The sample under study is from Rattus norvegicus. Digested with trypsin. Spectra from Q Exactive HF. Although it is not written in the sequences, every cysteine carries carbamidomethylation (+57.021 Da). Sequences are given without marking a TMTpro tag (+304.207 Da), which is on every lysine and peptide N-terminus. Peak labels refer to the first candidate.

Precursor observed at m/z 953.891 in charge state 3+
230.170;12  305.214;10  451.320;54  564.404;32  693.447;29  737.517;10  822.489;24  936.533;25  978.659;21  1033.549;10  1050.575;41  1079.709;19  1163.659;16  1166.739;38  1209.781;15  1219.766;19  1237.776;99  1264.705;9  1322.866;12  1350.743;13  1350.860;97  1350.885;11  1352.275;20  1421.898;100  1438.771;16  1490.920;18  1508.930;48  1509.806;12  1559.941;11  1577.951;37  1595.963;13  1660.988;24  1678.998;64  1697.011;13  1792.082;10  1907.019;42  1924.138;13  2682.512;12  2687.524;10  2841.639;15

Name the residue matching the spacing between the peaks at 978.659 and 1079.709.
A residue mass of 101.048, that of threonine (T), matches the observed gap of 101.050.

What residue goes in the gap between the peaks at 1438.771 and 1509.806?
A gap of 71.035 fits alanine (A), residue mass 71.037.

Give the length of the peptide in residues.
19 amino acid residues.

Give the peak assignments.
intact tag 305.214, y1+ 451.320, y2+ 564.404, y3+ 693.447, b1+ 737.517, y4+ 822.489, y5+ 936.533, b4+ 978.659, y6-NH3+ 1033.549, y6+ 1050.575, b5+ 1079.709, y7+ 1163.659, b6+ 1166.739, a7+ 1209.781, b7-H2O+ 1219.766, b7+ 1237.776, y8+ 1264.705, a8+ 1322.866, b8+ 1350.860, b9+ 1421.898, y10+ 1438.771, b10-H2O+ 1490.920, b10+ 1508.930, y11+ 1509.806, b11-H2O+ 1577.951, b11+ 1595.963, b12-H2O+ 1678.998, b12+ 1697.011, b13-H2O+ 1792.082, b14+ 1924.138

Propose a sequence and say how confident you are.
1) KAGITSALASSTLNNEELK | high

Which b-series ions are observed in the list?
b1, b4, b5, b6, b7, b8, b9, b10, b11, b12 and b14.